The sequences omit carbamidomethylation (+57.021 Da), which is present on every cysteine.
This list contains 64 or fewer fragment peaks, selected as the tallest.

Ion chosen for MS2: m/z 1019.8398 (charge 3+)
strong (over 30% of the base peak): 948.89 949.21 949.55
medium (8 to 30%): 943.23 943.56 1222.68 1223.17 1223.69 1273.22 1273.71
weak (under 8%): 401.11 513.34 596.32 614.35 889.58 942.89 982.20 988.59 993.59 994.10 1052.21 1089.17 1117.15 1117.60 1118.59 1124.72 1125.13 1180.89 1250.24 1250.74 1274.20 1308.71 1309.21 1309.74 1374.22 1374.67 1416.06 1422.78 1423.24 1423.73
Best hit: GGVPMATPVFDGASEEEIRDMLELAGLPR
Probability: 0.90
Lower-ranked matches: n/a
Modified residues: none
Monoisotopic mass: 3056.4947 Da
Bonds covered: 4 of 28
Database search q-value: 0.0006
Neutral mass: 3056.498 Da
Interpreted peaks:
m/z 949.21: y26^3
m/z 1222.68: y22^2
m/z 943.23: y26-H2O^3 or y26-NH3^3
m/z 1273.22: b24^2 or y23^2
m/z 1422.78: y26^2
m/z 1374.22: y25^2
m/z 614.35: b7
m/z 982.20: y27^3

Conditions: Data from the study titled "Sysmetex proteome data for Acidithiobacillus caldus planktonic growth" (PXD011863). Sampled organism(s): Acidithiobacillus caldus. The digest was prepared with trypsin. Acquisition was done on LTQ Orbitrap Elite. Expect fragment mass errors of up to 0.5 m/z.